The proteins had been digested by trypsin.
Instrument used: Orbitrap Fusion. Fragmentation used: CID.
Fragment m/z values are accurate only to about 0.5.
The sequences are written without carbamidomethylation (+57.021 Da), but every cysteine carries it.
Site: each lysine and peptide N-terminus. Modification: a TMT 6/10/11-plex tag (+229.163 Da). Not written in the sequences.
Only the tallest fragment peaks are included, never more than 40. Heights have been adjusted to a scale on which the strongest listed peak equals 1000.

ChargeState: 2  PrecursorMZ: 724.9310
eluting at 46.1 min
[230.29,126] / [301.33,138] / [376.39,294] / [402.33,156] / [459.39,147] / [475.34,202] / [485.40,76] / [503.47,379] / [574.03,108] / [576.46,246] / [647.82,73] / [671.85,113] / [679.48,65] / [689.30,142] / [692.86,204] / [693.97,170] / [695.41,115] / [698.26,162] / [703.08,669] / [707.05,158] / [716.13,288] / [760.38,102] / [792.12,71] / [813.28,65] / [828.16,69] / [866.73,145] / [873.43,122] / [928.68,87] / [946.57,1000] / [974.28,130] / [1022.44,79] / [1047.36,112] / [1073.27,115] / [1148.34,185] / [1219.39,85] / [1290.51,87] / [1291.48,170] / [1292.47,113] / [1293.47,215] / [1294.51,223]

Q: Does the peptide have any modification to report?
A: No, none to report.

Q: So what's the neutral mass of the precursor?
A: Subtract 1.00728 from the m/z and multiply the result by 2: 1447.847 Da.

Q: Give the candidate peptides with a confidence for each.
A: ATTPCITVK
Confidence: very high
Runners-up: none

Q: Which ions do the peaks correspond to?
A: 376.39 [y1], 576.46 [y3], 689.30 [y4], 946.57 [y6], 301.33 [b1], 402.33 [b2], 503.47 [b3], 760.38 [b5], 873.43 [b6], 974.28 [b7], 485.40 [b3-18], 475.34 [y2 or a3], 716.13 [parent-18^2]

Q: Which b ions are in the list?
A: b1, b2, b3, b5, b6 and b7.